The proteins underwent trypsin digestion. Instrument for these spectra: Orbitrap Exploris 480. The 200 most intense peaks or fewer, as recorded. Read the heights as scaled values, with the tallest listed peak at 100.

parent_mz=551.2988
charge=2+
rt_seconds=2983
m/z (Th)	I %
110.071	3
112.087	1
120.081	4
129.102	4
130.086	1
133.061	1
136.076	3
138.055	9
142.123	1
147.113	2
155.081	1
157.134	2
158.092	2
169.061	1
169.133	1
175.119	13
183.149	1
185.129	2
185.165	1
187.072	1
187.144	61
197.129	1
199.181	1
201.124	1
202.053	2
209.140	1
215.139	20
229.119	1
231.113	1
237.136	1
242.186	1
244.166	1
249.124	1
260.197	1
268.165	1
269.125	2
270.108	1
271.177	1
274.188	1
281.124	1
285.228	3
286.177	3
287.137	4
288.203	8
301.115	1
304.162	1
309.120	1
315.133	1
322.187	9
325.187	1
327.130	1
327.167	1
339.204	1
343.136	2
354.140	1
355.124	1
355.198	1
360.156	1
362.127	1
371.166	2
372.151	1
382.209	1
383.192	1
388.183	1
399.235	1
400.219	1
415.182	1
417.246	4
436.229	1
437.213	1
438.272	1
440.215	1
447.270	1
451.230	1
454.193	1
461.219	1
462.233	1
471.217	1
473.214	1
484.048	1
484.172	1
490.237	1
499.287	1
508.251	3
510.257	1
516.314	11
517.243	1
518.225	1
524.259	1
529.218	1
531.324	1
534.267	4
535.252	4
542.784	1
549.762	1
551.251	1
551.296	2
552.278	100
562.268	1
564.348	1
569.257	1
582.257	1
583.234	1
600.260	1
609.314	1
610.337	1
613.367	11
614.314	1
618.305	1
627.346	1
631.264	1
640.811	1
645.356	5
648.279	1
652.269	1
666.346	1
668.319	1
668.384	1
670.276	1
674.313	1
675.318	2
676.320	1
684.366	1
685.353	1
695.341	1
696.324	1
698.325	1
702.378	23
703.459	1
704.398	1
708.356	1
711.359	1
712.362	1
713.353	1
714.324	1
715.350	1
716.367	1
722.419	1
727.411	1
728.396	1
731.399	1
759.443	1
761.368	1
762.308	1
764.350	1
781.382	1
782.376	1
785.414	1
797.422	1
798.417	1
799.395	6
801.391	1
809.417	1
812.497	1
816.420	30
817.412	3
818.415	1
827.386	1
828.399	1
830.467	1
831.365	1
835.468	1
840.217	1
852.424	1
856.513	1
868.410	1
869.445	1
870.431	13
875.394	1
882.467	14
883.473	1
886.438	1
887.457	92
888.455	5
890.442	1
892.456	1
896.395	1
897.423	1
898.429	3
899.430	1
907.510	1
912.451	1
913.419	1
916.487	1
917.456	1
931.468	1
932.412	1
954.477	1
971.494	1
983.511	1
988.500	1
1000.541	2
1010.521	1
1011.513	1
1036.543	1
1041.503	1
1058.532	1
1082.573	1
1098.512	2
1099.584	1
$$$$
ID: TLANGEVELR (prob. 0.99)
Modified residues: none
Elemental formula: C46H80N14O17
Error: +0.4 ppm
Intensity explained: 54%
Backbone bonds with an ion: 9 of 9
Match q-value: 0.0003
Observed mass: 1100.583 Da
Marked peaks: 112.087 -> imm(R-NH3) | 157.134 -> internal LA-CO | 158.092 -> y1-NH3 | 169.061 -> internal GE-H2O | 175.119 -> y1 | 185.129 -> internal LA | 187.072 -> internal GE | 187.144 -> a2 | 197.129 -> b2-H2O | 201.124 -> internal EV-CO | 215.139 -> b2 | 229.119 -> internal EV | 268.165 -> b3-H2O | 271.177 -> y2-NH3 | 286.177 -> b3 | 288.203 -> y2 | 301.115 -> internal NGE | 372.151 -> internal ANGE | 382.209 -> b4-H2O | 383.192 -> b4-NH3 | 399.235 -> y3-H2O | 400.219 -> b4 | 415.182 -> internal GEVE | 417.246 -> y3 | 440.215 -> b5-NH3 | 499.287 -> y4-NH3 | 516.314 -> y4 | 542.784 -> p-NH3 2+ | 551.296 -> p 2+ | 569.257 -> b6-NH3 | 627.346 -> y5-H2O | 645.356 -> y5 | 668.319 -> b7-NH3 | 684.366 -> y6-H2O | 685.353 -> b7 | 702.378 -> y6 | 798.417 -> y7-H2O | 799.395 -> y7-NH3 | 816.420 -> y7 | 869.445 -> y8-H2O | 870.431 -> y8-NH3 | 887.457 -> y8 | 888.455 -> y8 iso1 | 983.511 -> y9-NH3 | 1000.541 -> y9
Looks chimeric with: IVAATVGEDEHSVGIR, 3+, precursor 551.62. Ions: 531.324 -> y5 | 668.384 -> y6 | 797.422 -> y7 | 912.451 -> y8 | 1041.503 -> y9 | 1098.512 -> y10